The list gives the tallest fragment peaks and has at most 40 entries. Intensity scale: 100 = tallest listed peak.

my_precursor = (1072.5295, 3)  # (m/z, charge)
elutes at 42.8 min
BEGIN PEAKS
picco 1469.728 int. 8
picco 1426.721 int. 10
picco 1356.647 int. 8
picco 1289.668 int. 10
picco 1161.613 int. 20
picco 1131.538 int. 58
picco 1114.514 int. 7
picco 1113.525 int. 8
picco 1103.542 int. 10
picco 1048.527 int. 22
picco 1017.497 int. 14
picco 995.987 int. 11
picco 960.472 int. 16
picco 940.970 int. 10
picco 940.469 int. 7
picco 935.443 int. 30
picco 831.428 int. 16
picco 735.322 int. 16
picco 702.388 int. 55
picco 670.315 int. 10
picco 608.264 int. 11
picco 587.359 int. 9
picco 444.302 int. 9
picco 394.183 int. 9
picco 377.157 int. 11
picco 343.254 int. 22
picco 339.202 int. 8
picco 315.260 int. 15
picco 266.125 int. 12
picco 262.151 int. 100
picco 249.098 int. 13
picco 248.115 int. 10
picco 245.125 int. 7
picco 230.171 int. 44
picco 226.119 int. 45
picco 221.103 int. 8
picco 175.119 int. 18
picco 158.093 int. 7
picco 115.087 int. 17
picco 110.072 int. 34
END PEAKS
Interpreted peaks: [(175.119, "y1 +R"), (262.151, "y2 +S"), (343.254, "b1 +[+229.1629]-L"), (444.302, "b2 +T"), (587.359, "b3 +E[+14.0157]"), (702.388, "b4 +D"), (831.428, "b5 +E"), (960.472, "b6 +E"), (1017.497, "b7 +G"), (1131.538, "b8 +N"), (1356.647, "b10 +PQ"), (1469.728, "b11 +L"), (995.987, "b15++"), (158.093, "y1-NH3"), (245.125, "y2-NH3"), (735.322, "y7-CH4SO"), (935.443, "y9-CH4SO"), (1048.527, "y10-CH4SO"), (1161.613, "y11-CH4SO"), (1289.668, "y12-CH4SO"), (1426.721, "y13-CH4SO"), (1113.525, "b8-H2O"), (1114.514, "b8-NH3"), (315.260, "a1"), (1103.542, "a8"), (226.119, "internal PQ"), (266.125, "internal QH"), (339.202, "internal PQL"), (394.183, "internal QQH"), (110.072, "imm. H"), (230.171, "cleaved tag")]
Matches: {"[+229.1629]-LTE[+14.0157]DEEGNPQLQQHQLITVTM[+15.9949]SSDSR": 0.90}
Modified residues: a TMT 6/10/11-plex tag on the N-terminus, methylation on E3 and oxidation on M21
Molecular formula: C130[13C]4H220N37[15N]O51S
Calculated monoisotopic mass: 3214.5615 Da
Precursor error: +1.6 ppm
Share of listed intensity explained: 87%
Bonds covered: 13 of 25
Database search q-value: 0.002
Measured neutral mass: 3214.567 Da

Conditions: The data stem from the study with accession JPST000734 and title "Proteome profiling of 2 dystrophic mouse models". The specimen is from Mus musculus. The sample: strain: C57BL/6 background; material: tibialis anterior muscle; health: mixed: healthy and Duchenne muscular dystrophy models; time: 80 weeks of age; multiplexed genotypes: wild type, mdx, mdx52 (3 mice each); fraction: IEF fraction 35. The protein sample was treated with trypsin for digestion. The instrument was Q Exactive, and the fragmentation method was HCD.